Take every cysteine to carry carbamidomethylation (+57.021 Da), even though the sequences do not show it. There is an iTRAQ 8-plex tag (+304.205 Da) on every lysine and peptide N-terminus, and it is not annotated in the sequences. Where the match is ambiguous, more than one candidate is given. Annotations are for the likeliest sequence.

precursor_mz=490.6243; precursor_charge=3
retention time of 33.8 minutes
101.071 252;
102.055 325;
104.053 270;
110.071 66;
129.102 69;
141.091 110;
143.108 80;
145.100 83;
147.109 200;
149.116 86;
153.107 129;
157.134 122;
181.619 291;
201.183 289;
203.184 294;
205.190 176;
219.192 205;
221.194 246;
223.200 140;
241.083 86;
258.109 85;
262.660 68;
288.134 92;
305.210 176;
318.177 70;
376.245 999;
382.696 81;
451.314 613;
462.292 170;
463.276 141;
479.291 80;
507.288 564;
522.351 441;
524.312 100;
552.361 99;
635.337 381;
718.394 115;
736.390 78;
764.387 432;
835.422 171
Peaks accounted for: imm. Q = 101.071 | imm. E = 102.055 | imm. M = 104.053 | tag ion = 305.210 | b1 = 376.245 | y1 = 451.314 | a2 = 479.291 | b2 = 507.288 | y2 = 522.351 | b3 = 635.337 | a4 = 736.390 | b4 = 764.387 | b5 = 835.422
Possible sequences:
#1 AMQEALAK	secure
PTMs: only the fixed ones
Formula: C50[13C]14H112N16[15N]2O18S
Precursor mass error: -1.5 ppm
Intensity explained: 56%
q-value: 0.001
Protein match: Eukaryotic translation initiation factor 5B (EIF5B, A0A452GAM7)
Protein's organism: Capra hircus

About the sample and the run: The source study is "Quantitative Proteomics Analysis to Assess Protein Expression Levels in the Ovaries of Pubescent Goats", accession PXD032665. organism=Capra hircus. Sample conditions: strain: Anhui white goat; material: ovary; itraq mix: prepubertal and pubertal ovaries. Digestion of the proteins employed trypsin. The instrument used was Q Exactive HF.